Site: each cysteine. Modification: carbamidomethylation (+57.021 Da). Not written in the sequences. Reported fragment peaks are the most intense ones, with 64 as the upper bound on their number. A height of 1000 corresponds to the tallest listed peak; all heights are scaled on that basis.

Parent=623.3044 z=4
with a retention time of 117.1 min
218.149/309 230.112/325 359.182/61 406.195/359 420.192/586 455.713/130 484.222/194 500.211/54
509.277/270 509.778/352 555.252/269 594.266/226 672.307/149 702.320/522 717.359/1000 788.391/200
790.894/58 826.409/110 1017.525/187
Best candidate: [-17.0265]-QRGTEFHAGYGVGMGKDHTLFAK
Estimated probability: 90%
PTMs: cyclisation to pyroglutamate on the N-terminus
Chemical formula: C111H164N32O32S
Matched intensity: 48%
Cleavages seen: 8 of 22
Neutral mass: 2489.188 Da
Order not shown by the fragments: Q1-E5, Y10-G11, V12-G13, M14-F21, A22-K23
Marked peaks: 420.192: b7^2; 702.320: b6; 218.149: y2; 555.252: b5; 594.266: b11^2; 484.222: b9^2; 672.307: b13^2; 455.713: b8^2; 826.409: y16^2; 790.894: y15^2

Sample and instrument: Sample source (organism): Pseudomonas putida KT2440. Sample details: strain: PaW85 (KT2440 isogenic); material: whole cells; genotype: rluA deletion; medium: M9 glucose + casamino acids; time: mid-log phase. Cleaved with trypsin. Acquisition instrument: LTQ Orbitrap XL.